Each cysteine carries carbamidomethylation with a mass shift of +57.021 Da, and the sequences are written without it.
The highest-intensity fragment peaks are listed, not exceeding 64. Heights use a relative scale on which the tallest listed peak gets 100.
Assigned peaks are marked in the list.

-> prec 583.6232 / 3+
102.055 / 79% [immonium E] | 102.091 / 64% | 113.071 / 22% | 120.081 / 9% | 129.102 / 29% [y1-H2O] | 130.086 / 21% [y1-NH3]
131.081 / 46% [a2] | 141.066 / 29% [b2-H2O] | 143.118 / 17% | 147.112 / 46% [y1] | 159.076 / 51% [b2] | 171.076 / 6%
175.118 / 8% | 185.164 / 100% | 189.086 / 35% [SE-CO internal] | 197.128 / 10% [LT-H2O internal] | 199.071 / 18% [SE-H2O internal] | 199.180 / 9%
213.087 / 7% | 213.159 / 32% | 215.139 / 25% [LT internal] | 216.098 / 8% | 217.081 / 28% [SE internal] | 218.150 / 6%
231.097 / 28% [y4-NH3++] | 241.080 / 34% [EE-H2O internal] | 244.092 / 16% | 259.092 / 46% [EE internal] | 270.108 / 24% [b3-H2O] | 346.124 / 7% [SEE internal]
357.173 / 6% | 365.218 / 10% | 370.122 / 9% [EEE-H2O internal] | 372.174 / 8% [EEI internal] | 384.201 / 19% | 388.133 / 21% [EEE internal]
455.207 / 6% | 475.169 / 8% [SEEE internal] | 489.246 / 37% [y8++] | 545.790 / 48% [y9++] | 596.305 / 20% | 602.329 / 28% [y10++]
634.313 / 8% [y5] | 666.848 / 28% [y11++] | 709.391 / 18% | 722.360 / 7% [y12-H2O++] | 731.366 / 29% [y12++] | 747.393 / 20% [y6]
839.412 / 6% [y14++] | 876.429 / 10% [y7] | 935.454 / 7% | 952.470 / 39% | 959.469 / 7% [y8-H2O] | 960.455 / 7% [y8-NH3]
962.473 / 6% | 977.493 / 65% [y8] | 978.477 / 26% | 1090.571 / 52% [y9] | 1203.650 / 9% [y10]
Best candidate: ASEEEILTEIRDSQ(deam)K
Posterior probability: 95%
Modifications: deamidation on Q14 | Theoretical neutral mass: 1747.8476 Da | Share of listed intensity explained: 68% | Bonds covered: 11 of 14 | Stretches of unproven order: R11-Q14

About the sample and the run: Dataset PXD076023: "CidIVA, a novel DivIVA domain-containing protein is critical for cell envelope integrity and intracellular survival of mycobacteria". Recorded for this sample: organism: Mycobacterium smegmatis; material: cell lysate immunoprecipitate; treatment: anti-FLAG pull-down; time: 12 h growth. The digest was prepared with trypsin. The fragmentation method was HCD, and the measurements were made on orbitrap.